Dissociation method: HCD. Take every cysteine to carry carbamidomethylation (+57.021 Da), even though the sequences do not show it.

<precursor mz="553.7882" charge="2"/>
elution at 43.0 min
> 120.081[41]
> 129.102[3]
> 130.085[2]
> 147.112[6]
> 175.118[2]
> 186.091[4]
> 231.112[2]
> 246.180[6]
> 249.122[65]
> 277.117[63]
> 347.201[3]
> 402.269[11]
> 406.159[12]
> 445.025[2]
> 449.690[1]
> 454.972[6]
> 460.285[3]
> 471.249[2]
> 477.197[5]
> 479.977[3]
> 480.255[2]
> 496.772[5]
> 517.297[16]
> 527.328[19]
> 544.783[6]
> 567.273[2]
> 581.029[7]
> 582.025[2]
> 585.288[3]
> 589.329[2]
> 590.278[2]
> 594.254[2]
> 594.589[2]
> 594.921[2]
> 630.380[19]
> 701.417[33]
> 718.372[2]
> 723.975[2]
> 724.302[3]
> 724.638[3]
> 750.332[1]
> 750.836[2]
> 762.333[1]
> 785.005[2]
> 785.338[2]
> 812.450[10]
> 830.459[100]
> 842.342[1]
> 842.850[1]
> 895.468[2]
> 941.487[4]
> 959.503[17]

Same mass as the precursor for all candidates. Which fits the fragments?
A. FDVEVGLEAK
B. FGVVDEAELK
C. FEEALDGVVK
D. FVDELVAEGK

C, namely FEEALDGVVK.

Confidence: 0.99
Fragment ions:
imm(F)	120.081
y1-H2O	129.102
y1-NH3	130.085
y1	147.112
y2	246.180
a2	249.122
b2	277.117
y4	402.269
b3	406.159
y9-H2O++	471.249
b4	477.197
y9++	480.255
y5	517.297
precursor-H2O++	544.783
b5	590.278
y6	630.380
y7	701.417
b7	762.333
y8-H2O	812.450
y8	830.459
y9-H2O	941.487
y9	959.503